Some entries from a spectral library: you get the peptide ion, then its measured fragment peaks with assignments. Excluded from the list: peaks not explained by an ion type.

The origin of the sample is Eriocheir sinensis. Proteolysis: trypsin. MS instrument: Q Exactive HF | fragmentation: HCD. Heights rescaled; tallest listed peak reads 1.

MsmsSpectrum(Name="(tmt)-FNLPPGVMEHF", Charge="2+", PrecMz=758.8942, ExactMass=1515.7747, peaks=[(102.0551, 0.021, "imm. E"), (104.0530, 0.085, "imm. M"), (110.0714, 1.000, "imm. H"), (120.0807, 0.011, "imm. F"), (230.1697, 0.114, "tag ion"), (239.1131, 0.022, "int. EH-CO"), (249.0976, 0.094, "int. EH-H2O"), (252.1335, 0.048, "int. PPG"), (254.1492, 0.018, "int. PGV"), (261.0897, 0.030, "int. ME"), (267.1081, 0.114, "int. EH"), (285.1337, 0.108, "y2-H2O"), (303.1443, 0.489, "y2"), (349.2429, 0.040, "a1"), (351.2034, 0.037, "int. PPGV"), (377.2375, 0.083, "b1"), (380.1375, 0.016, "int. MEH-H2O"), (398.1483, 0.049, "int. MEH"), (414.1761, 0.056, "y3-H2O"), (432.1866, 0.058, "y3"), (463.2858, 0.035, "a2"), (482.2419, 0.056, "int. PPGVM"), (491.2803, 0.324, "b2"), (514.2316, 0.020, "int. PGVME"), (563.2271, 0.047, "y4"), (576.3693, 0.218, "a3"), (604.3642, 0.584, "b3"), (611.2840, 0.113, "int. PPGVME"), (651.2900, 0.013, "int. PGVMEH"), (676.3533, 0.057, "b10^2+"), (701.4162, 0.071, "b4"), (719.3167, 0.015, "y6"), (749.8871, 0.022, "parent-H2O^2+"), (750.3884, 0.022, "parent-H2O^2+ isotope"), (816.3677, 0.039, "y7"), (855.4900, 0.158, "b6"), (895.4109, 0.015, "y8-H2O"), (913.4207, 0.107, "y8"), (926.5635, 0.051, "a7"), (954.5580, 0.174, "b7"), (1085.5983, 0.082, "b8"), (1186.6459, 0.032, "a9"), (1214.6411, 0.176, "b9")])
Confidence in the match: 0.99

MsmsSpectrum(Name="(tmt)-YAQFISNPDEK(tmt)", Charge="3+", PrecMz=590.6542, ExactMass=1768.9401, peaks=[(101.0712, 0.284, "imm. Q"), (120.0809, 0.948, "imm. F"), (200.1030, 0.088, "int. AQ"), (213.0858, 0.052, "int. PD"), (230.1699, 0.251, "tag ion"), (350.1983, 0.112, "y4-H2O^2+"), (359.2017, 0.332, "y4^2+"), (365.2380, 0.258, "a1"), (376.2757, 0.397, "y1"), (464.2718, 0.475, "b2"), (487.3069, 0.100, "y2-H2O"), (505.3197, 0.487, "y2"), (592.3290, 1.000, "b3"), (620.3431, 0.282, "y3"), (711.3994, 0.082, "a4"), (717.3962, 0.868, "y4"), (739.3964, 0.328, "b4"), (831.4428, 0.093, "y5"), (832.4420, 0.098, "y5 isotope"), (852.4825, 0.107, "b5"), (918.4725, 0.324, "y6")])
Confidence in the match: 0.99

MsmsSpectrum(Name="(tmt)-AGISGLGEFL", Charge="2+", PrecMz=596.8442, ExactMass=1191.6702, peaks=[(102.0553, 0.107, "imm. E"), (120.0809, 1.000, "imm. F"), (132.1020, 0.046, "y1"), (159.0768, 0.011, "int. GE-CO"), (187.0712, 0.097, "int. GE"), (230.1699, 0.113, "tag ion"), (279.1700, 0.172, "y2"), (301.2070, 0.026, "b1"), (358.2278, 0.036, "b2"), (443.3170, 0.037, "a3"), (471.3122, 0.099, "b3"), (540.3350, 0.012, "b4-H2O"), (558.3448, 0.054, "b4"), (615.3652, 0.245, "b5"), (700.4548, 0.075, "a6"), (728.4501, 0.131, "b6"), (785.4716, 0.196, "b7"), (886.5179, 0.124, "a8"), (914.5134, 0.325, "b8")])
Confidence in the match: 0.99